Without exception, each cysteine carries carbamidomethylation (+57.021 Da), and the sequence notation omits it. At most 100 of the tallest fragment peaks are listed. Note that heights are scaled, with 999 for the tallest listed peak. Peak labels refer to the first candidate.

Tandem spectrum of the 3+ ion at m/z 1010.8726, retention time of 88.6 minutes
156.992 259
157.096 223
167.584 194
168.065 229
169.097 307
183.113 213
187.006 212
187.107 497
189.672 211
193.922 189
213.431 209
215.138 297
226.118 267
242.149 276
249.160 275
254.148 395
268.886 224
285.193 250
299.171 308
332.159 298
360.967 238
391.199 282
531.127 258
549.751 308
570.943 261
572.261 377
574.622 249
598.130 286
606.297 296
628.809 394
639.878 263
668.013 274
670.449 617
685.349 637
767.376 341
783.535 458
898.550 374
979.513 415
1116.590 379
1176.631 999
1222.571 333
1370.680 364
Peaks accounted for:
- y6, 670.449
- y7, 783.535
- y8, 898.550
- y10, 1176.631
- b2, 242.149
- b3, 299.171
- b10^2, 572.261
- b11^2, 628.809
- b12^2, 685.349
Interpretation: LQGAQCKNNELLLASTIM[Oxidation]MDLPVTILK, 50%; alternatively LQGAQCKNNELLLASTIMM[Oxidation]DLPVTILK, 35%
Source protein: Dynein heavy chain, cytoplasmic (Dhc64C, P37276)
Taxon: Drosophila melanogaster

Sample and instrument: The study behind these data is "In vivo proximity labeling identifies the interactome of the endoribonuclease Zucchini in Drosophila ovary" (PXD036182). Sample origin: Drosophila melanogaster. Enzyme used for proteolysis: trypsin. Note that the data were acquired on Orbitrap Eclipse with HCD fragmentation.